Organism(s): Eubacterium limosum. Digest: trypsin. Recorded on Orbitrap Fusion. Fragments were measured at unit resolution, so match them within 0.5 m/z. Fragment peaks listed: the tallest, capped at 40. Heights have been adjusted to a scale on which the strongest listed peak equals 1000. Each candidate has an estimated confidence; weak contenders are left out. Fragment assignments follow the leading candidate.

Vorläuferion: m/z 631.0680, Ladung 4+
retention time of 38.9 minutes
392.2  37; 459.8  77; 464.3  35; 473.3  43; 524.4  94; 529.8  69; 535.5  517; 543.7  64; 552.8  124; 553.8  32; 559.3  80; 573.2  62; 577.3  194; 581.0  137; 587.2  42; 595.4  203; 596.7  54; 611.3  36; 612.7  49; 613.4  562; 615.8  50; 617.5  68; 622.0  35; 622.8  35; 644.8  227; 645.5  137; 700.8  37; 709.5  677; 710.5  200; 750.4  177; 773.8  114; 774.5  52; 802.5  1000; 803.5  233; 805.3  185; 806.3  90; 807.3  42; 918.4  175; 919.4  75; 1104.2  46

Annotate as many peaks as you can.
y(6)+ 645.5
y(10)++ 524.4
y(11)++ 581.0
y(12)++ 644.8
y(13)++ 709.5
y(14)++ 802.5
y(14)+++ 535.5
y(15)+++ 573.2
y(20)+++ 750.4
y(21)+++ 773.8
b(8)+ 805.3
b(9)+ 918.4
b(10)++ 552.8
b(11)++ 617.5
b(8)+ isotope 806.3
b(9)+ isotope 919.4

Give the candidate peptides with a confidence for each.
TTAPFGDDLWEQIDSTVVEAAKK
Probability: 0.99
Lower-ranked matches: none

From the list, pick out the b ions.
b8, b9, b10 and b11.